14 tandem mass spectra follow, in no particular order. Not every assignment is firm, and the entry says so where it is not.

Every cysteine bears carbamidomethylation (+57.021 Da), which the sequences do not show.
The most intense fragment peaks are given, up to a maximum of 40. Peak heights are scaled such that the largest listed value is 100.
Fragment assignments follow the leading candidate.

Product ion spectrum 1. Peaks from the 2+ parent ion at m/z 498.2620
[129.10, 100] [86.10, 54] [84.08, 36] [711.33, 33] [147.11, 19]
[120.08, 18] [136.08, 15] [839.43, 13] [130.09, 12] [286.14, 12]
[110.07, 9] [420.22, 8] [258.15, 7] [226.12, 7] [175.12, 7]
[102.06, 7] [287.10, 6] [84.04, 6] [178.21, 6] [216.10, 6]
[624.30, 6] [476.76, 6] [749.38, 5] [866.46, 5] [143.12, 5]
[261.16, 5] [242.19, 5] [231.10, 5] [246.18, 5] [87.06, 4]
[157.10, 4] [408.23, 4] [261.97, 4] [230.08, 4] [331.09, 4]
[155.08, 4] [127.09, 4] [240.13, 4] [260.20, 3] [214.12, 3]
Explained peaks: imm E-H2O at 84.04; imm K-NH3 at 84.08; imm L/I at 86.10; imm N at 87.06; imm E at 102.06; imm F at 120.08; y1-H2O at 129.10; y1-NH3 at 130.09; y1 at 147.11; y2 at 261.16; y3 at 408.23; y7++ at 420.22; y5 at 624.30; y6 at 711.33; y7 at 839.43
Best candidate: (+42.01)-IKSSEFNK isolated at M+1
How sure: 0.90
Theoretical neutral mass: 993.5131 Da
Matched intensity: 69%

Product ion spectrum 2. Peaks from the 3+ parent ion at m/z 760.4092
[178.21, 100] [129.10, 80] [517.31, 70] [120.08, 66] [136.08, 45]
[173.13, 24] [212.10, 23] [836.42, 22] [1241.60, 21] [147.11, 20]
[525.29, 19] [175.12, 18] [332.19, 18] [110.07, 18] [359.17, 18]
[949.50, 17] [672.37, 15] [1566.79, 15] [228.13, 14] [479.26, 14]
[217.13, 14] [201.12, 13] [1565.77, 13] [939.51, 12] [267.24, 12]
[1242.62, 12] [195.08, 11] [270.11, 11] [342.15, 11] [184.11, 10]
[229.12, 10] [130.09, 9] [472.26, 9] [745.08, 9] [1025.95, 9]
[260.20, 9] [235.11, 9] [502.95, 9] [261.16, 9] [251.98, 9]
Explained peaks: imm F at 120.08; y1-H2O at 129.10; y1-NH3 at 130.09; imm Y at 136.08; y1 at 147.11; a2 at 184.11; b2-NH3 at 195.08; y2-NH3 at 201.12; b2 at 212.10; internal NI at 228.13; internal DL at 229.12; internal FL at 261.16; y3 at 332.19; b3-NH3 at 342.15; b3 at 359.17; b4 at 472.26; y4 at 479.26; y7 at 836.42; y8 at 949.50; y10 at 1241.60; y10 M+1 at 1242.62
Best candidate: NPFLIKPNIYELEDLFNAK isolated at M+1
How sure: 0.90
Theoretical neutral mass: 2277.2045 Da
Matched intensity: 53%

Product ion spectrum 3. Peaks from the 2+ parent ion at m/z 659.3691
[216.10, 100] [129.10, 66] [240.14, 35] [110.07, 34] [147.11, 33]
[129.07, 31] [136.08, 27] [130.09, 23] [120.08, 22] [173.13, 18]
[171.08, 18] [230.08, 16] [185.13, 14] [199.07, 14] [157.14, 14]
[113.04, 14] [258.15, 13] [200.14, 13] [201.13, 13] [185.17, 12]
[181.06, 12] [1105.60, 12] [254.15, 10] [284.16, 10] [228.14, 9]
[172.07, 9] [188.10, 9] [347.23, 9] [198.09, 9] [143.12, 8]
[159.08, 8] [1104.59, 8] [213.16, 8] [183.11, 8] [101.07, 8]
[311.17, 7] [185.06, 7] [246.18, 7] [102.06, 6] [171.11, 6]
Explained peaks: no ion series assigned
Best candidate: unknown

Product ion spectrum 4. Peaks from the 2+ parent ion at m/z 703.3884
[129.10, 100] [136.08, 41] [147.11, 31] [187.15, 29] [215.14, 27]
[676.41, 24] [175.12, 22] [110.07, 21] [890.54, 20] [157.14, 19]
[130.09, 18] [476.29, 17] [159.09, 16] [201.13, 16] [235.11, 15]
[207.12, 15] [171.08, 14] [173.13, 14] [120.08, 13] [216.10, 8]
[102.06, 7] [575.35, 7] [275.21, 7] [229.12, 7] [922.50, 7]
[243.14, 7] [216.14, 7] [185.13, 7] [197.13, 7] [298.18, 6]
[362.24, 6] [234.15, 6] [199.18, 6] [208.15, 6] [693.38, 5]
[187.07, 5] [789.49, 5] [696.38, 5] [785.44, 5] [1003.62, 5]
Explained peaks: no ion series assigned
Best candidate: unknown

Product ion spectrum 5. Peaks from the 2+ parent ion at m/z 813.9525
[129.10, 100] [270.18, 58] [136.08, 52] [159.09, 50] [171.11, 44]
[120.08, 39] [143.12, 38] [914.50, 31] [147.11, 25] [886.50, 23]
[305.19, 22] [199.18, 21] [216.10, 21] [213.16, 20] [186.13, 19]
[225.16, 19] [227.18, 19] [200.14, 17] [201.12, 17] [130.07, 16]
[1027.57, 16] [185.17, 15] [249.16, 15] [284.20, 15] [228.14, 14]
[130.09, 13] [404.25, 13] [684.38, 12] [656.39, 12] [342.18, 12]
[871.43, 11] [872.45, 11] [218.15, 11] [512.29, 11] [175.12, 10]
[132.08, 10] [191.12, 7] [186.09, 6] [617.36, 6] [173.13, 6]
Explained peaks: no ion series assigned
Best candidate: unassigned

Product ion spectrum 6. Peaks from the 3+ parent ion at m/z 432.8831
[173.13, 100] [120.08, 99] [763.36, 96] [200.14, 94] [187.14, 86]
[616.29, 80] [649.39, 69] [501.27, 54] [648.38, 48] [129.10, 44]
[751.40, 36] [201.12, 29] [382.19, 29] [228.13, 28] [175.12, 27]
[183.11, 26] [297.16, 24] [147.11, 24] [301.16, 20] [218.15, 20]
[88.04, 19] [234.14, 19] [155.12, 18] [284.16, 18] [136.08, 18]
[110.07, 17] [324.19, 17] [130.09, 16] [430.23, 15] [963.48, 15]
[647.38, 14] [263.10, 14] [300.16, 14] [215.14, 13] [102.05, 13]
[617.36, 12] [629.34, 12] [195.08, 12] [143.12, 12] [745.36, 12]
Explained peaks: no ion series assigned
Best candidate: unidentified

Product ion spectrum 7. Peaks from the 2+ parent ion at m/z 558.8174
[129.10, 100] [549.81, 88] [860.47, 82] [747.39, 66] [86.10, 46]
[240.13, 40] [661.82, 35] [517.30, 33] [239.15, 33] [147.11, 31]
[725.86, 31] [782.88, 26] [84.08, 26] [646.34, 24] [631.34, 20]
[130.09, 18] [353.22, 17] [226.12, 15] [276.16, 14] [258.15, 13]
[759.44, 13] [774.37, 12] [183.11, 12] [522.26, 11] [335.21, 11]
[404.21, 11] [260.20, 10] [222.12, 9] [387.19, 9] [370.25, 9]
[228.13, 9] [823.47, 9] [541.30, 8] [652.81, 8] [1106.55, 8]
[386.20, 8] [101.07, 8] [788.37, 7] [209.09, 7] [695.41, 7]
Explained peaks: no ion series assigned
Best candidate: not identified

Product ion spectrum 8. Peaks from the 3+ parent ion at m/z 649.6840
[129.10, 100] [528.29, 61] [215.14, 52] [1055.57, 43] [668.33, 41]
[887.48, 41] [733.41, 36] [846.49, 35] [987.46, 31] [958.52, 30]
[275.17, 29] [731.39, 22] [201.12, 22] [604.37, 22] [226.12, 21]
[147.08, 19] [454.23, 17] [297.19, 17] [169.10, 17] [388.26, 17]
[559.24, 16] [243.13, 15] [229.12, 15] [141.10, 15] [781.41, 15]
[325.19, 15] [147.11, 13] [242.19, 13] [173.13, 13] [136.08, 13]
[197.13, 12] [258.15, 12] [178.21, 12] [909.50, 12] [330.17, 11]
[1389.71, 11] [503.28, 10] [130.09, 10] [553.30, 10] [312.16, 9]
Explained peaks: y1-H2O at 129.10; y1-NH3 at 130.09; y1 at 147.11; a2 at 201.12; b2 at 229.12; y2-H2O at 258.15; b3-H2O at 312.16; b3 at 330.17; y5 at 604.37; y6 at 733.41; y7 at 846.49; b9 at 987.46; y12 at 1389.71
Best candidate: VETVKN(+0.98)GEEILESLKEK isolated at M+1
How sure: 0.99
Theoretical neutral mass: 1945.0256 Da
Matched intensity: 35%

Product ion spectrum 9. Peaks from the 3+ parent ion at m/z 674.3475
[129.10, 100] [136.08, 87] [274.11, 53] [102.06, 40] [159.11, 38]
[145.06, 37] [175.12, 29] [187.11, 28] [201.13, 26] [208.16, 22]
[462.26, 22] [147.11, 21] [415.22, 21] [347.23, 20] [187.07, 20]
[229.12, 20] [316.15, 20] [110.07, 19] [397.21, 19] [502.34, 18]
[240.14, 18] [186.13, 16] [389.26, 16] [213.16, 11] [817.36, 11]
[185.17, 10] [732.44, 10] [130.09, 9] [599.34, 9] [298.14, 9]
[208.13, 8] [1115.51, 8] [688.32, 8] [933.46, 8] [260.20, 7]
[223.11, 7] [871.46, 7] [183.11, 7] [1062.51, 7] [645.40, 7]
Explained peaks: no ion series assigned
Best candidate: none found

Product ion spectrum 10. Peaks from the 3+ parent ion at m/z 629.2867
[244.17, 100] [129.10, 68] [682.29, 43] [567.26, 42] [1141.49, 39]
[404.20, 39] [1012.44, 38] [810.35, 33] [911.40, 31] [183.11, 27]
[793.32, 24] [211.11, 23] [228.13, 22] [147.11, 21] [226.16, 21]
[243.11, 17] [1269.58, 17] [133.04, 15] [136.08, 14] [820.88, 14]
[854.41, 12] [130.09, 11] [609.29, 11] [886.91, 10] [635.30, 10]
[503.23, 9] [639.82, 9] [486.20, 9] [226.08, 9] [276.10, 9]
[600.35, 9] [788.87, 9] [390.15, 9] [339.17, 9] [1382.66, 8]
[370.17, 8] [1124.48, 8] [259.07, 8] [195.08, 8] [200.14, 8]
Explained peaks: y1-H2O at 129.10; y1-NH3 at 130.09; imm C(cam) at 133.04; imm Y at 136.08; y1 at 147.11; a2 at 200.14; b2-NH3 at 211.11; y2-H2O at 226.16; b2 at 228.13; internal NQ at 243.11; y2 at 244.17; internal QM(+15.99) at 276.10; b3-NH3 at 339.17; internal NQM(+15.99) at 390.15; y3 at 404.20; b4-NH3 at 486.20; b4 at 503.23; y4 at 567.26; y10++ at 635.30; y5 at 682.29; y6-NH3 at 793.32; y6 at 810.35; y13-NH3++ at 820.88; y7 at 911.40; y8 at 1012.44; y9 at 1141.49; y10 at 1269.58; y11 at 1382.66
Best candidate: LNQM(+15.99)LKETTQDYCPK isolated at M+1
How sure: 0.70
Not ruled out: LNQ(+0.98)M(+15.99)LKETTQDYCPK, 0.20

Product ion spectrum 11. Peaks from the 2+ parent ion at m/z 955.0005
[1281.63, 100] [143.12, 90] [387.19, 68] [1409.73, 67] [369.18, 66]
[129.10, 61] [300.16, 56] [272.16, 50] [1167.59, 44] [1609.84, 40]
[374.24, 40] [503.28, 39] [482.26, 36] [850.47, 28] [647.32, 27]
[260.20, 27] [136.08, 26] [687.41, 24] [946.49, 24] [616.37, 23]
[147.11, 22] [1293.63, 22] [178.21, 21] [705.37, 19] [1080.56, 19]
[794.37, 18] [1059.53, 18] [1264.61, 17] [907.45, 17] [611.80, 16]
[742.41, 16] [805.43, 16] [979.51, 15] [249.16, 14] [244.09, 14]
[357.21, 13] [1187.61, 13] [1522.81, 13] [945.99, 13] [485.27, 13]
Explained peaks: no ion series assigned
Best candidate: unassigned

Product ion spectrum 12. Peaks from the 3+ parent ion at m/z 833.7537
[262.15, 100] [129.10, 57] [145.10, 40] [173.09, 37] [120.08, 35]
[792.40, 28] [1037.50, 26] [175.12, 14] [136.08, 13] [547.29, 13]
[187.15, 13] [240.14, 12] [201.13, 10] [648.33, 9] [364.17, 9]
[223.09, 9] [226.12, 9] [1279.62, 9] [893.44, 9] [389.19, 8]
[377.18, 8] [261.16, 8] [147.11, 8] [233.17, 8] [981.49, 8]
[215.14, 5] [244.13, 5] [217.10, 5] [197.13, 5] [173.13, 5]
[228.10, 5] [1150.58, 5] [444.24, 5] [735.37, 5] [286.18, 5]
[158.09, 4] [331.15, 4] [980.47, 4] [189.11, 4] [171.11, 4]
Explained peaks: imm F at 120.08; y1-NH3 at 158.09; internal IG at 171.11; y1 at 175.12; internal FL-CO at 233.17; internal DK at 244.13; internal FL at 261.16; y2 at 262.15; y3 at 377.18; y5 at 547.29; y6 at 648.33; y7 at 735.37; y8 at 792.40; y9 at 893.44; y10 at 980.47; y10 M+1 at 981.49; y11 at 1037.50; y12 at 1150.58; y13 at 1279.62
Best candidate: (+42.01)-TAICFLVDKEEIGSTGSTGLDSR isolated at M+1
How sure: 0.98
Theoretical neutral mass: 2497.2006 Da
Matched intensity: 53%

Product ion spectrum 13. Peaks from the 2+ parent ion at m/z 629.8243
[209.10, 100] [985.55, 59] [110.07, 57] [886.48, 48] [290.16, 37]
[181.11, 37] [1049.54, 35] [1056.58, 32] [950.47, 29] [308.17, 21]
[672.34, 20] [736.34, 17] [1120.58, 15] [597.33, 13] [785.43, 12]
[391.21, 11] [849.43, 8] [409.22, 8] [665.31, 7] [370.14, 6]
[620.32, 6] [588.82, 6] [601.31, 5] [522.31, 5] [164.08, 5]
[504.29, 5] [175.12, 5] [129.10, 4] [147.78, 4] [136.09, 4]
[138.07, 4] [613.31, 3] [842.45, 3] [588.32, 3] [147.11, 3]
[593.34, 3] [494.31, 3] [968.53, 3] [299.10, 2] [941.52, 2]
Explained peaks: imm H at 110.07; y1 at 175.12; a2 at 181.11; b2 at 209.10; b3-H2O at 290.16; b3 at 308.17; b4-H2O at 391.21; b4 at 409.22; a5 at 494.31; b5-H2O at 504.29; b5 at 522.31; b6 at 593.34; precursor-CH4SO++ at 597.33; y6-CH4SO at 601.31; precursor-H2O++ at 620.32; y6 at 665.31; y7-CH4SO at 672.34; y7 at 736.34; y8-CH4SO at 785.43; y8 at 849.43; y9-CH4SO at 886.48; y9 at 950.47; y10-CH4SO at 985.55; y10 at 1049.54; y11-CH4SO at 1056.58; y11 at 1120.58
Best candidate: HAVTIATNM(+15.99)AGR isolated at M+1
How sure: 0.99
Theoretical neutral mass: 1256.6296 Da
Matched intensity: 92%

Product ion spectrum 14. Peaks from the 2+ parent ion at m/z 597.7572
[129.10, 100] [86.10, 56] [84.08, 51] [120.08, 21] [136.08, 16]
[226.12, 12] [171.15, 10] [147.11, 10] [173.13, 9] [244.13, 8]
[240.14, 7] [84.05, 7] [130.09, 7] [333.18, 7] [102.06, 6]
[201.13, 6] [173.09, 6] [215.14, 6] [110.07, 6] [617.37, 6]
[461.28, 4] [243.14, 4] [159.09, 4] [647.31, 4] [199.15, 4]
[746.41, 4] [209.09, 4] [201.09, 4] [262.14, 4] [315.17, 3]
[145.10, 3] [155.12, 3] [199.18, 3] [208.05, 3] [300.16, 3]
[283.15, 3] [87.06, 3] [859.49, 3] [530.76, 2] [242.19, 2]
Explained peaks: no ion series assigned
Best candidate: unassigned

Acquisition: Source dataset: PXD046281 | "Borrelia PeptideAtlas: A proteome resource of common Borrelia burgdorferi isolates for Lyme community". Organism(s): Borreliella burgdorferi.